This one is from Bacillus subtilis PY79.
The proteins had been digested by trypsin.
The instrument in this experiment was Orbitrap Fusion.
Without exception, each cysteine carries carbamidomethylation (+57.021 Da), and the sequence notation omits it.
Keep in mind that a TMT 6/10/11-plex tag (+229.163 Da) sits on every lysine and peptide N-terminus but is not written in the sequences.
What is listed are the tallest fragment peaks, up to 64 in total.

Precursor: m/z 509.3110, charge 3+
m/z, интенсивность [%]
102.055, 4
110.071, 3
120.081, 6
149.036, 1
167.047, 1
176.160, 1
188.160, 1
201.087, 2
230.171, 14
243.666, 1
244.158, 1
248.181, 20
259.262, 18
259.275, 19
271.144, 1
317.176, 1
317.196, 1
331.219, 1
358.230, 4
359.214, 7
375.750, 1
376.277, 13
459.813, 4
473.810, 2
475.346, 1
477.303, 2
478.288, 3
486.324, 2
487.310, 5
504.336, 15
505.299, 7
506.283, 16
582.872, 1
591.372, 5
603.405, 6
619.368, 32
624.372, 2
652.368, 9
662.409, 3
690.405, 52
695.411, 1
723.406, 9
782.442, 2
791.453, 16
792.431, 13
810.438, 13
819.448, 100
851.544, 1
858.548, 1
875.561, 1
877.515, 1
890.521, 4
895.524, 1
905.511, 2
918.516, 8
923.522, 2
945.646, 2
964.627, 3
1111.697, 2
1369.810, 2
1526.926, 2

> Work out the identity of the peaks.
504.336 [y2], 230.171 [cleaved tag], 810.438 [b5], 376.277 [y1], 792.431 [b5-H2O], 652.368 [b3], 723.406 [b4], 505.299 [b2], 120.081 [imm F], 603.405 [y3], 487.310 [y2-NH3], 358.230 [b1], 782.442 [a5], 923.522 [b6], 905.511 [b6-H2O], 624.372 [a3], 477.303 [a2], 486.324 [y2-H2O], 895.524 [a6], 695.411 [a4], 244.158 [y2-NH3^2]

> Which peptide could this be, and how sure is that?
- QFFASLVQK: 0.99

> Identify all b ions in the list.
b1, b2, b3, b4, b5 and b6.

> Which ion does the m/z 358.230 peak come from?
m/z 358.230 represents b1, namely the first residue (Q), charge 1+.